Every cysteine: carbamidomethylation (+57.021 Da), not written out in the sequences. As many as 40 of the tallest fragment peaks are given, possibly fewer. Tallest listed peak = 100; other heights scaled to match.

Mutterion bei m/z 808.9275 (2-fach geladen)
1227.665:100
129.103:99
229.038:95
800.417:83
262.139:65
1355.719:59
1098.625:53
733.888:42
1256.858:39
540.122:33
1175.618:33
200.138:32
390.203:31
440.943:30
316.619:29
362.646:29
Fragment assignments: 200.14 -> b2 | 262.14 -> y2 | 390.20 -> y3 | 733.89 -> b13-NH3 2+ | 800.42 -> parent-NH3 2+ | 1098.63 -> b10 | 1227.67 -> b11 | 1355.72 -> b12
Ranked matches:
1) KALEQKDTALEQKD: 90%
Modifications: none
Elemental formula: C68H117N19O26
Calculated monoisotopic mass: 1615.8417 Da
Cleavages seen: 4 of 13
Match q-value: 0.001
Protein: Microtubule-associated protein 1A (MAP1A, P78559)
Residues the ladder does not order: K1-A2, L3-L10, K13-D14

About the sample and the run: The sample under study is from Homo sapiens. Recorded for this sample: material: frontal cortex; clinical group: Alzheimer's disease. Proteolysis was carried out with Lys-N. Fragmentation by HCD; spectra measured on Orbitrap Eclipse.